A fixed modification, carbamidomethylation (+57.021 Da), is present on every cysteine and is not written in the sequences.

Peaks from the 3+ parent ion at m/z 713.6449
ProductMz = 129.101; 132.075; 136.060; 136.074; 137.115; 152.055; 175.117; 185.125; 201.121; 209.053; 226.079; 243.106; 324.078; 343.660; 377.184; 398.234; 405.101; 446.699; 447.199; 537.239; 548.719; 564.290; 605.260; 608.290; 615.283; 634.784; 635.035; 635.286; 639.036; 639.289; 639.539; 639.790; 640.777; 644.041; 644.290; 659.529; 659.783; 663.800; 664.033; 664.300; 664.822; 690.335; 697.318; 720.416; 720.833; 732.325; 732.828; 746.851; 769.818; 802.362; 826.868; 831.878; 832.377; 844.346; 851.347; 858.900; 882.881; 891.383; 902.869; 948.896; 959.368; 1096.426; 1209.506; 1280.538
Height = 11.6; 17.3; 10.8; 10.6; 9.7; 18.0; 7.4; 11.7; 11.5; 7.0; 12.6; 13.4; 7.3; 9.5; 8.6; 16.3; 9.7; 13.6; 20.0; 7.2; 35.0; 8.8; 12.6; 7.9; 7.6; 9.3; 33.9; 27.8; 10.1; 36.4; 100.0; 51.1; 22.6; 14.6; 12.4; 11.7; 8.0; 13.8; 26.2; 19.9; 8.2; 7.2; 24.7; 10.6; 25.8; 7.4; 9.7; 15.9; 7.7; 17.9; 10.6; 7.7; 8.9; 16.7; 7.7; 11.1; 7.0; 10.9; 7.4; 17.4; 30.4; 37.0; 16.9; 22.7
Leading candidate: NQDECVIALHDCNGDVNR(+10.01)
Probability: 0.99
Modified residues: a heavy SILAC label on R18
Chemical formula: C77[13C]6H133N25[15N]4O33S2
Precursor mass error: -0.7 ppm
Matched intensity: 33%
Bonds covered: 12 of 17
Stretches of unproven order: N1-Q2, C12-D15, V16-N17
Peak labels:
- y1, 185.125
- b2-NH3, 226.079
- b2, 243.106
- y3, 398.234
- int DEC, 405.101
- y9^2, 548.719
- y10^2, 605.260
- y11^2, 640.777
- y12^2, 697.318
- y13^2, 746.851
- y14^2, 826.868
- y7, 844.346
- y15-NH3^2, 882.881
- y15^2, 891.383
- y16^2, 948.896
- y8, 959.368
- y9, 1096.426
- y10, 1209.506
- y11, 1280.538

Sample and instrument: The sample is from Homo sapiens. Spectrometer: Orbitrap Fusion.